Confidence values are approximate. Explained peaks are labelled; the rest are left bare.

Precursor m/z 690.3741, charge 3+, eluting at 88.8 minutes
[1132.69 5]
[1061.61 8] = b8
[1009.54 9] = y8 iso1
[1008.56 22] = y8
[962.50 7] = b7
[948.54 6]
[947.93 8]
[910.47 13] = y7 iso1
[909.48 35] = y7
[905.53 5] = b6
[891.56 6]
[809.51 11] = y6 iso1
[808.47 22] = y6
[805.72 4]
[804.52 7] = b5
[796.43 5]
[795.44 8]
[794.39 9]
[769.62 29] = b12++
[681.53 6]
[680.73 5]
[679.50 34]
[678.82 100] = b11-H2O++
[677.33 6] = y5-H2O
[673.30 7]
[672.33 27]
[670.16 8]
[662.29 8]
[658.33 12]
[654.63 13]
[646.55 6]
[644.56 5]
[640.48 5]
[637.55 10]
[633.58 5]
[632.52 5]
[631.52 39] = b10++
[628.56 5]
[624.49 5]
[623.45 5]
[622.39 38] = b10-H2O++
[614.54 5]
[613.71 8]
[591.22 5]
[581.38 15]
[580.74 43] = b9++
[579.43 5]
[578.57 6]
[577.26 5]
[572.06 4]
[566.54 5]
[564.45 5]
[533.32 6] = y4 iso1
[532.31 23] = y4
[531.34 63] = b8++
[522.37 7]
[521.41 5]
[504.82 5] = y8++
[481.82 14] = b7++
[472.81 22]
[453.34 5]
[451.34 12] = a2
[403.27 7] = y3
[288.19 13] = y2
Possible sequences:
#1 (tmtpro)-SSPDLTGVVTIYEDLR (99%)
Modified residues: a TMTpro tag on the N-terminus
Chemical formula: C85[13C]7H150N20[15N]2O31

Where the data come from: The material is from Homo sapiens. Sample details: material: retina (macular punch inferior to fovea); mixed in multiplex: post-mortem interval 12 h and 18 h, 7 donors; fraction: high pH fraction 23% acetonitrile. Digestion was done with trypsin. Instrument and fragmentation method: Orbitrap Eclipse, CID. The fragment scans are low resolution (about ±0.5 m/z).